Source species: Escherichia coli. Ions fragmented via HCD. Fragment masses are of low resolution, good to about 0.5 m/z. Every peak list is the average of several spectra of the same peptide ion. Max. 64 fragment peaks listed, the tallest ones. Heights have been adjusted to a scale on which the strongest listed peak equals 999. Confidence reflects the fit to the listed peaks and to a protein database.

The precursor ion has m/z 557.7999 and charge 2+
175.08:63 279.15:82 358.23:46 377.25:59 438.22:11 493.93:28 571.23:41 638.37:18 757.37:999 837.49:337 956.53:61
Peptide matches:
- GTAKPDPAVMK - high, 90%
Modified residues: none; Formula: C48H83N13O15S; Monoisotopic mass: 1113.5852 Da; Intensity explained: 87%; Bonds covered: 4 of 10; From protein: Multidrug resistance protein MdtK (mdtK, P37340); Species: Escherichia coli
Marked peaks:
ion	m/z
y3	377.25
y7	757.37
y9	956.53
b4	358.23
b9	837.49
b5-NH3	438.22